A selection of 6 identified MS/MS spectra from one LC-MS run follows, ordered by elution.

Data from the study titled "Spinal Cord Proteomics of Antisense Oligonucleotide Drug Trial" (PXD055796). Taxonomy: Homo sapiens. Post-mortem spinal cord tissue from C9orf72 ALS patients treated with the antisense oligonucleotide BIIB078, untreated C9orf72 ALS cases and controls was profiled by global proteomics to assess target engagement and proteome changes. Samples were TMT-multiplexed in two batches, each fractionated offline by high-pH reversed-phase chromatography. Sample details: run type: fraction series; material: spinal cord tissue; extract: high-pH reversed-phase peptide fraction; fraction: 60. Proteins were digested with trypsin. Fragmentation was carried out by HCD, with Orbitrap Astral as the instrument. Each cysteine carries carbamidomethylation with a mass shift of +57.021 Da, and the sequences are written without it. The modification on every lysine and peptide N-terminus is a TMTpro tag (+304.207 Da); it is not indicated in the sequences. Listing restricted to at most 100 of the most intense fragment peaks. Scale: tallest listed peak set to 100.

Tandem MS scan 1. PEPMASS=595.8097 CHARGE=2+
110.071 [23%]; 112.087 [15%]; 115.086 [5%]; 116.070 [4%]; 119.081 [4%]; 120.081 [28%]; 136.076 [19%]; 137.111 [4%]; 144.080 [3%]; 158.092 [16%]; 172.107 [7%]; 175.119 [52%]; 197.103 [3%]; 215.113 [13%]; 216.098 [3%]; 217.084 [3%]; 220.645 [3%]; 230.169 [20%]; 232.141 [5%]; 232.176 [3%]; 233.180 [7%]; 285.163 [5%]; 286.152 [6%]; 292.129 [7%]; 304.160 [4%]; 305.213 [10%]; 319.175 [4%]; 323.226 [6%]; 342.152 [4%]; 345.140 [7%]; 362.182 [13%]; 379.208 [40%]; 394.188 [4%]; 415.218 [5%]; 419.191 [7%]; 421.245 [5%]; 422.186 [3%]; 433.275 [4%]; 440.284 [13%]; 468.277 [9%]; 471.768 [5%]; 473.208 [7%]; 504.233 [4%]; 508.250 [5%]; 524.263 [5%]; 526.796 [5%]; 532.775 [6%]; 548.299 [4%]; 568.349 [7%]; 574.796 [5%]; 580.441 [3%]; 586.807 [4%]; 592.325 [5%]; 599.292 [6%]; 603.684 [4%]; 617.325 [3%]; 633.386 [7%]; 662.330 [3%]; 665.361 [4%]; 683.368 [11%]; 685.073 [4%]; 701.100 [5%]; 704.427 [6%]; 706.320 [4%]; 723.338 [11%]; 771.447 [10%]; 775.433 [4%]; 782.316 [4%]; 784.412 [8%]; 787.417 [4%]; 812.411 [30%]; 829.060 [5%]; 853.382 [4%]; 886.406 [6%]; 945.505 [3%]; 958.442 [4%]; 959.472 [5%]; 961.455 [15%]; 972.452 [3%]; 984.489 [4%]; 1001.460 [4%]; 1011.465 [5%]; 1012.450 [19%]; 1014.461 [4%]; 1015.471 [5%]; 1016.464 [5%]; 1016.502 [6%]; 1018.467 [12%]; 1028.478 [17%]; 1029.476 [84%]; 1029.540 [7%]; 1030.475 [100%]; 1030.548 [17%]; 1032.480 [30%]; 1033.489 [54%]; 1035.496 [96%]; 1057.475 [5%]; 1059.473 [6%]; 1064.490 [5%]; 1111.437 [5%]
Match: YQSEFGR - probable
PTMs: only the fixed ones; Chemical formula: C47[13C]7H80N12[15N]2O16; Error: -0.3 ppm; Protein's organism: Homo sapiens; Observed mass: 1189.605 Da
Peak identities: R-NH3 immonium 112.087 | F immonium 120.081 | Y immonium 136.076 | y1-NH3 158.092 | y1 175.119 | y2-NH3 215.113 | y2 232.141 | whole tag 305.213 | QSE internal 345.140 | y3-NH3 362.182 | y3 379.208 | a1 440.284 | b1 468.277 | y4 508.250 | p-H2O²⁺ 586.807 | b3-H2O 665.361 | b3 683.368 | y6-NH3 706.320 | y6 723.338 | a4 784.412 | b4 812.411 | b5 959.472 | b6 1016.502

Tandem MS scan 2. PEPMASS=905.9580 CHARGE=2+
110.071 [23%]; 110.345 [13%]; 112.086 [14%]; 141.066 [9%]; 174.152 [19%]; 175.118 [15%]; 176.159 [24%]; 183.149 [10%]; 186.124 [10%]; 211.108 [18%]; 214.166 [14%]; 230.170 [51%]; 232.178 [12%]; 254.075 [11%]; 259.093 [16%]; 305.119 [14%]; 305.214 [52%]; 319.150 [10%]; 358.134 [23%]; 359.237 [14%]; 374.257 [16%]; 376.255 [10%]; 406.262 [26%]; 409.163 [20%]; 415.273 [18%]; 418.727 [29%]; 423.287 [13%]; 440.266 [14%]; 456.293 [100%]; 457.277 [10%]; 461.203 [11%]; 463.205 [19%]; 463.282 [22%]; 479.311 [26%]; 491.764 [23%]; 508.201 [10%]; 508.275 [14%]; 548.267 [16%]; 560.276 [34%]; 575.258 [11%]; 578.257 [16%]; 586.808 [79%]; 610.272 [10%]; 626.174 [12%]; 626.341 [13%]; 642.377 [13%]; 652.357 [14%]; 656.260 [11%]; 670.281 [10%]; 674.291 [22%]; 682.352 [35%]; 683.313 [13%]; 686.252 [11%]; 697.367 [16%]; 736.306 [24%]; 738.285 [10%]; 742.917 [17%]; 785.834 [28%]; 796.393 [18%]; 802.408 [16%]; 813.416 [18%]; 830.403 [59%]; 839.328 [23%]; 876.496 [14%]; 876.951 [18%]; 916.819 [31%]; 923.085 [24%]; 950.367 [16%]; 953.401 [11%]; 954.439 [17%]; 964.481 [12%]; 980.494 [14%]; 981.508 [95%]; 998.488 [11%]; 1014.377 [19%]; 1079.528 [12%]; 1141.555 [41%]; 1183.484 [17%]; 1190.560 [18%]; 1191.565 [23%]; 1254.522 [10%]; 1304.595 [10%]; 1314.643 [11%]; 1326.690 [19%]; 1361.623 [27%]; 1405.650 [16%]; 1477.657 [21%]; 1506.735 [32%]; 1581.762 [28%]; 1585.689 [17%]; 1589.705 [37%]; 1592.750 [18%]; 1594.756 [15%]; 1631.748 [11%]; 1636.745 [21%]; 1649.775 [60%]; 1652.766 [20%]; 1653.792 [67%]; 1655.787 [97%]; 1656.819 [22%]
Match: TTYCPANNEPIAR - secure
PTMs: only the fixed ones; Chemical formula: C71[13C]7H124N20[15N]2O25S; Error: +0.6 ppm; Protein's organism: Homo sapiens; Observed mass: 1809.901 Da
Peak identities: R-NH3 immonium 112.086 | y1 175.118 | whole tag 305.214 | NNE internal 358.134 | y3 359.237 | b1 406.262 | y4 456.293 | a2 479.311 | a3 642.377 | b3-H2O 652.357 | y6-NH3 682.352 | y7-NH3 796.393 | a4 802.408 | y7 813.416 | b4 830.403 | y9-NH3 964.481 | b6-H2O 980.494 | y9 981.508 | b6 998.488 | y10 1141.555 | y11 1304.595 | y12 1405.650

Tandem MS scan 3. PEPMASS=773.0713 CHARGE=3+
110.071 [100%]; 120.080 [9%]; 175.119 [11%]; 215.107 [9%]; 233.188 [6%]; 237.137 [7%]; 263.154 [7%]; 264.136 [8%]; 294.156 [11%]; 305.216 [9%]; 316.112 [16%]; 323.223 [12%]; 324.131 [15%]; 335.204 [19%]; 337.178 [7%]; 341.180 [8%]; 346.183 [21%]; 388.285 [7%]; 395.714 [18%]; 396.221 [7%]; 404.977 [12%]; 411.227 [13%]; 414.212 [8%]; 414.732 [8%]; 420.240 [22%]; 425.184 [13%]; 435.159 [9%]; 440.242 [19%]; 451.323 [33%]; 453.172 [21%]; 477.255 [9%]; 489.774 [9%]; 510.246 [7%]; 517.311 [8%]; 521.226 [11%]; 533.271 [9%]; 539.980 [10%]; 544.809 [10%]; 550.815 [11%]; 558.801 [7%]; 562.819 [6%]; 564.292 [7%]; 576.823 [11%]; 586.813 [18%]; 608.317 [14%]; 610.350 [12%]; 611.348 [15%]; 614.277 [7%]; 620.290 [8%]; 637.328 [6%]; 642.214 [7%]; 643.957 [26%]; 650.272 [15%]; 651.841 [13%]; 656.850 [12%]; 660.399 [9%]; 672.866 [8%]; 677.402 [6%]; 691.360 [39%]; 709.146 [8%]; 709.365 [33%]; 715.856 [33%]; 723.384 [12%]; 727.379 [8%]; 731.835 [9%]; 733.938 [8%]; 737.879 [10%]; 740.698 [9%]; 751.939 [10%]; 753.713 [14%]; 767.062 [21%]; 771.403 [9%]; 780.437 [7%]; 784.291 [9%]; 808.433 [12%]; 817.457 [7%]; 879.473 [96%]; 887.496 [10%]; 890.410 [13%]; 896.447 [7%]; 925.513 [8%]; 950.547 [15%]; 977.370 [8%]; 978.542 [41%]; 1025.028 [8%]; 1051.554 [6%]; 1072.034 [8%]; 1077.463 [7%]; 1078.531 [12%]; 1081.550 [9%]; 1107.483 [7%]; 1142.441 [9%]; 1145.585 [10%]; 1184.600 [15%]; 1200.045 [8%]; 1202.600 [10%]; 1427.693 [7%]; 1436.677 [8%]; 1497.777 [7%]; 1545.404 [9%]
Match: DSTTVAVHGEEIYCK - secure
PTMs: only the fixed ones; Chemical formula: C88[13C]14H163N21[15N]4O33S; Error: +0.2 ppm; Protein's organism: Homo sapiens; Observed mass: 2316.192 Da
Peak identities: H immonium 110.071 | VHG internal 294.156 | whole tag 305.216 | GEE internal 316.112 | HGE internal 324.131 | b1 420.240 | y1 451.323 | HGEE internal 453.172 | y6-H2O²⁺ 564.292 | b9²⁺ 586.813 | b3 608.317 | y2 611.348 | b4-H2O 691.360 | b4 709.365 | b11²⁺ 715.856 | p-H2O³⁺ 767.062 | a5 780.437 | b5 808.433 | b6 879.473 | y4 887.496 | a7 950.547 | b7 978.542 | y6 1145.585 | y7-H2O 1184.600 | y7 1202.600

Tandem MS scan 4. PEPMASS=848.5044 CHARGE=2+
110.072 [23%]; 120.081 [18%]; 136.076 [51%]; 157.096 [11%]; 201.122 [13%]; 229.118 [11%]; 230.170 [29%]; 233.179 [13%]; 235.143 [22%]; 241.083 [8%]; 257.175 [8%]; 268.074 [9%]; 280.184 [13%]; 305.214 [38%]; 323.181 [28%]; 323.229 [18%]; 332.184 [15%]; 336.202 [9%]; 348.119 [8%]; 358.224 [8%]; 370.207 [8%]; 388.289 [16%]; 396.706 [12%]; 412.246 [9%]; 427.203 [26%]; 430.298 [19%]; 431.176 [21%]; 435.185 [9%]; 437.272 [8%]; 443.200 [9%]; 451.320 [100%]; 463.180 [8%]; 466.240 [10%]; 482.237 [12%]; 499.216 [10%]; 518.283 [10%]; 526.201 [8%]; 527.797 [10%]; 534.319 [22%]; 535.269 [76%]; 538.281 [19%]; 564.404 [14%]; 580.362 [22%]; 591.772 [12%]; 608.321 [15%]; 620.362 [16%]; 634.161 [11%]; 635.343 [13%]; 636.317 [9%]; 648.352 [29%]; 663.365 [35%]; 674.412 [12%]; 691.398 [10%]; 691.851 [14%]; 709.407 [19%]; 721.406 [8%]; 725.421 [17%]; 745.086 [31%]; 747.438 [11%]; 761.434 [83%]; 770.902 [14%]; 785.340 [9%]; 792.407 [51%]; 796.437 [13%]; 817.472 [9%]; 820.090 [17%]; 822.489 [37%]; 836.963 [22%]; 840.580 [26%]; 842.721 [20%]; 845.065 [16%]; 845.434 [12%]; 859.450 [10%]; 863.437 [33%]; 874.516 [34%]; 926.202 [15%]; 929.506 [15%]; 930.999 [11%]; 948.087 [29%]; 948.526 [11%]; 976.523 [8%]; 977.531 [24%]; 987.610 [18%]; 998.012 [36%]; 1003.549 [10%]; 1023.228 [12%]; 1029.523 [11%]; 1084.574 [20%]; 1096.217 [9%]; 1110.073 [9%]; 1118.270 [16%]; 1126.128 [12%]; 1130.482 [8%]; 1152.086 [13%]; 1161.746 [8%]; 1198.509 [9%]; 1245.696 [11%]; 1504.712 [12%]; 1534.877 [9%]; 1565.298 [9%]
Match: DDLLIIEEK - secure
PTMs: only the fixed ones; Chemical formula: C64[13C]14H132N12[15N]4O24; Error: -0.5 ppm; Protein's organism: Homo sapiens; Observed mass: 1694.994 Da
Peak identities: whole tag 305.214 | y1 451.320 | b2 535.269 | y2 580.362 | a3 620.362 | b3 648.352 | y3-H2O 691.398 | y3 709.407 | b4 761.434 | y4 822.489 | b5 874.516 | b6 987.610 | y7 1161.746 | b8 1245.696

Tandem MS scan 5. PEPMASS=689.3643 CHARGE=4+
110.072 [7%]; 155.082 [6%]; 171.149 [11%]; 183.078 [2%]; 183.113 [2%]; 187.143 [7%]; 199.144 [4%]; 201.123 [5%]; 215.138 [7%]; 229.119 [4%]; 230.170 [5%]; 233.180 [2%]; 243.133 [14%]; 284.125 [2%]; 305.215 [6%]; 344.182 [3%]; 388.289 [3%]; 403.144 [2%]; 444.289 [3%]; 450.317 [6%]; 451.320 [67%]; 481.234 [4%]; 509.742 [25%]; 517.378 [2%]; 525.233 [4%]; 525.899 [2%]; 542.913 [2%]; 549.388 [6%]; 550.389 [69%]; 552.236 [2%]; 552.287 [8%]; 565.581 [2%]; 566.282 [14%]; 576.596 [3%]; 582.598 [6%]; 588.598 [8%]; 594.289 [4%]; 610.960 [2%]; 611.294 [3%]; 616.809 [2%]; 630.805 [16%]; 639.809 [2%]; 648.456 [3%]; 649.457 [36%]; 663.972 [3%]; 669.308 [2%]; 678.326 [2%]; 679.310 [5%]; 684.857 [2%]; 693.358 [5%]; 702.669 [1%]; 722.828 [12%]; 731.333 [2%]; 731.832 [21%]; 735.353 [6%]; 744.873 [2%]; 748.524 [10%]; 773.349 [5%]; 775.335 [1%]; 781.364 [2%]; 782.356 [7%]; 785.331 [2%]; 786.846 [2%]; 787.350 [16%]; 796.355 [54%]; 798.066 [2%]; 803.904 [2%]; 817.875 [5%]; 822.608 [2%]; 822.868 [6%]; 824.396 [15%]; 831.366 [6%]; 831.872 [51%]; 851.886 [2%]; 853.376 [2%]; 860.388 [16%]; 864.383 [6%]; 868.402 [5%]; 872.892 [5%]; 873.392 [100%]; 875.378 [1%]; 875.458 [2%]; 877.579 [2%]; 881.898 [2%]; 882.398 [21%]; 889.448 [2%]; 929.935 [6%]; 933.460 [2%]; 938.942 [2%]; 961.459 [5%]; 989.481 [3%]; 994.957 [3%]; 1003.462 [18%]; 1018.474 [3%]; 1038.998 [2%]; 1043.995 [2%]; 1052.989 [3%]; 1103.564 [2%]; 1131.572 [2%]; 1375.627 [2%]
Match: CEVMHGIEDSEATLEVVVK isolated at M+1 - secure
PTMs: only the fixed ones; Chemical formula: C106[13C]14H199N25[15N]4O39S2; Protein's organism: Homo sapiens; Observed mass: 2753.428 Da (M+1 peak)
Peak identities: H immonium 110.072 | VV-CO internal 171.149 | TL-CO internal 187.143 | VV internal 199.144 | EV-CO internal 201.123 | TL internal 215.138 | EV internal 229.119 | IE internal 243.133 | whole tag 305.215 | TLE internal 344.182 | DSEA internal 403.144 | y1 451.320 | b5²⁺ 481.234 | b6²⁺ 509.742 | y2 550.389 | b7²⁺ 566.282 | b2 594.289 | b8²⁺ 630.805 | y3 649.457 | b9-H2O²⁺ 679.310 | p-NH3⁴⁺ 684.857 | b3 693.358 | b10-H2O²⁺ 722.828 | b10²⁺ 731.832 | y4 748.524 | b11-H2O²⁺ 787.350 | b11²⁺ 796.355 | b12-H2O²⁺ 822.868 | b4 824.396 | b12²⁺ 831.872 | b13-H2O²⁺ 873.392 | b13²⁺ 882.398 | b14-H2O²⁺ 929.935 | a5 933.460 | b14²⁺ 938.942 | b5 961.459 | b15²⁺ 1003.462 | b6 1018.474 | b16-H2O²⁺ 1043.995 | b16²⁺ 1052.989 | a7 1103.564 | b7 1131.572 | b9 1375.627

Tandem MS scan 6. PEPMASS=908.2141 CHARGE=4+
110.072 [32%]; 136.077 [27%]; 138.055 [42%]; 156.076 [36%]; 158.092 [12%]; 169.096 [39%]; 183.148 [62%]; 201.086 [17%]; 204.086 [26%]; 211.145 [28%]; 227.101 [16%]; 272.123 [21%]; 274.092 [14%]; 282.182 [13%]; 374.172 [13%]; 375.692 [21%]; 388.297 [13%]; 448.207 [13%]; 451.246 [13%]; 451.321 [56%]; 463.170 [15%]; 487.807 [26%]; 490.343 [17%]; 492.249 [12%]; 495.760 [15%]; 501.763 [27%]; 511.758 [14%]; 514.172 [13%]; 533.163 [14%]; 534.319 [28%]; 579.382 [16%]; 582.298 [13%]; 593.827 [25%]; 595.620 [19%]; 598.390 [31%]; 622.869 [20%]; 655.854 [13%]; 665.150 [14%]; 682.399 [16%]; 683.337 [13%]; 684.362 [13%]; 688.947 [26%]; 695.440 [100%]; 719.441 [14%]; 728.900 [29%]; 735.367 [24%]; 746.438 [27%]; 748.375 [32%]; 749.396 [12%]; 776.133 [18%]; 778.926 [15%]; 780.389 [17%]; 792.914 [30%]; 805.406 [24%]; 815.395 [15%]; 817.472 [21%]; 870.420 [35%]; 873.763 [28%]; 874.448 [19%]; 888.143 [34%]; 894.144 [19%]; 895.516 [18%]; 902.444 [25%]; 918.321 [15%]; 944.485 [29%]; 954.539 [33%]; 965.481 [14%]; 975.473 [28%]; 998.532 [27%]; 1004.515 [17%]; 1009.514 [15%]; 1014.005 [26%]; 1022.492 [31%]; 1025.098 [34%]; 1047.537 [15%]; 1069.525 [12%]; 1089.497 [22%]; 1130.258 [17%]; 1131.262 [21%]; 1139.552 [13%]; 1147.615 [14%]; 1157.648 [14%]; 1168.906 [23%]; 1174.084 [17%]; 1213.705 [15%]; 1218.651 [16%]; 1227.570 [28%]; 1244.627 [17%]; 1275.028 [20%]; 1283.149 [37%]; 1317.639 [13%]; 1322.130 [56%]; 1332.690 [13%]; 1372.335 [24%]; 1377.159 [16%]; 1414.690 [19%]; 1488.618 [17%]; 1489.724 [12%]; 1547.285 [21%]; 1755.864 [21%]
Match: EQALAHPYLEQYYDPSDEPIAEAPFK - probable
PTMs: only the fixed ones; Chemical formula: C155[13C]14H247N33[15N]4O51; Error: +1.4 ppm; Protein's organism: Homo sapiens; Observed mass: 3628.827 Da
Peak identities: H immonium 110.072 | Y immonium 136.077 | AEA internal 272.123 | PIA internal 282.182 | y1 451.321 | a2 534.319 | y2 598.390 | b9-NH3²⁺ 655.854 | y3 695.440 | b10²⁺ 728.900 | b4 746.438 | b11²⁺ 792.914 | b5 817.472 | b12²⁺ 874.448 | y5 895.516 | b6 954.539 | b18²⁺ 1227.570